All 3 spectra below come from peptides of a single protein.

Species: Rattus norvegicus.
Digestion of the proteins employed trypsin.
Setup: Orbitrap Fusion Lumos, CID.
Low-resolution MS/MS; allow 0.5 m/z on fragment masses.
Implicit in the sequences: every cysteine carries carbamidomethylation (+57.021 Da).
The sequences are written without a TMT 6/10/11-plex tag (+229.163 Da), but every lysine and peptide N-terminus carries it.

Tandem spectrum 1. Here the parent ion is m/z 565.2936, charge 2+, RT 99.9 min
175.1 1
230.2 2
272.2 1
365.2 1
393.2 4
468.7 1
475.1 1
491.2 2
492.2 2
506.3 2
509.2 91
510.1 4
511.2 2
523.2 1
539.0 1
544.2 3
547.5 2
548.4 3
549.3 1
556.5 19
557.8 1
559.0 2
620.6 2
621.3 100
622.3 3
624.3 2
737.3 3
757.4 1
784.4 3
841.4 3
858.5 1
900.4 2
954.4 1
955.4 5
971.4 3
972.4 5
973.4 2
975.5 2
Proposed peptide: YIDYGNR (prob. 0.99)
Matched peaks:
621.3,b3
509.2,y4
556.5,precursor-H2O²⁺
955.4,b6
510.1,y4 M+1
393.2,b1
737.3,y6
784.4,b4
622.3,b3 M+1
841.4,b5
492.2,y4-NH3
175.1,y1

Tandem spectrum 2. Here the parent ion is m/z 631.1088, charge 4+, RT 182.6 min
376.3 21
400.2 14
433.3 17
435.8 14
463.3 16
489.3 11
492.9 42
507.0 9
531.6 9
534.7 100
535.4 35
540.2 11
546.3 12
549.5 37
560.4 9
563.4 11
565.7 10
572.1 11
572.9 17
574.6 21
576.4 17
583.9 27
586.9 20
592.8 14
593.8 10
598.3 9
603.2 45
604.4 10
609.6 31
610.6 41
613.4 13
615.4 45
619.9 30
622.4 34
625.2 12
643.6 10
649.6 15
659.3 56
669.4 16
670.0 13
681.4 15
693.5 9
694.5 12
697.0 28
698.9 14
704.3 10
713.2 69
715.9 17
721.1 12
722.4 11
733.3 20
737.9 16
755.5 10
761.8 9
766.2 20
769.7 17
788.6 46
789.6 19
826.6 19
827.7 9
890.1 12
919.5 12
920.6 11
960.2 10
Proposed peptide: LHM(+15.99)DGANLSVLLVEHALSK (prob. 0.99)
Matched peaks:
713.2,y11²⁺
492.9,b7²⁺
549.5,b8²⁺
619.9,y9²⁺
376.3,y1
826.6,y13²⁺
769.7,y12²⁺
576.4,y3
669.4,y10²⁺
463.3,y2
592.8,b9²⁺
698.9,b11²⁺
435.8,b6²⁺
400.2,b5²⁺
755.5,b12²⁺

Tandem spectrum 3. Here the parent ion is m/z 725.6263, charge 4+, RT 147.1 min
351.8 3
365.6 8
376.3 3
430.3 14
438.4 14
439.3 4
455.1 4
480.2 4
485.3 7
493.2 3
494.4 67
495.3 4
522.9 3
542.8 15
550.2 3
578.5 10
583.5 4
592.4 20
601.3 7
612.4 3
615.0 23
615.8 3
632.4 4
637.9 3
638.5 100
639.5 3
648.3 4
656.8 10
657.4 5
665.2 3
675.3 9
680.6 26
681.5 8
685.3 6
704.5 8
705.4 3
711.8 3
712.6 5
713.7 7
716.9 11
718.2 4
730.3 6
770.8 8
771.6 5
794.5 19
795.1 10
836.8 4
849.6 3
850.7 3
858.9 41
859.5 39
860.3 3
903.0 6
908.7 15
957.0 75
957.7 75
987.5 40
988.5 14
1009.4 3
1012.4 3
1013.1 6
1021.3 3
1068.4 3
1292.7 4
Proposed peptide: AHYEEQPVEEVMPVLEEKER (prob. 0.99)
Matched peaks:
638.5,y14³⁺
957.0,y14²⁺
494.4,b6²⁺
858.9,y12²⁺
987.5,b6
859.5,b5
680.6,y9²⁺
615.0,y8²⁺
592.4,b8²⁺
794.5,y11²⁺
908.7,y13²⁺
542.8,b7²⁺
438.4,b2
430.3,b5²⁺
988.5,b6 M+1
656.8,b9²⁺
675.3,y15-H2O³⁺
601.3,b3
439.3,b2 M+1
860.3,b5 M+1
1021.3,y15²⁺

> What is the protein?
Staphylococcal nuclease domain-containing protein 1 (Snd1, Q66X93).

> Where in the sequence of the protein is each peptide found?
LHMDGANLSVLLVEHALSK (610-628), AHYEEQPVEEVMPVLEEKER (658-677), YIDYGNR (762-768).

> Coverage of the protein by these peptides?
46/909 residues (5%).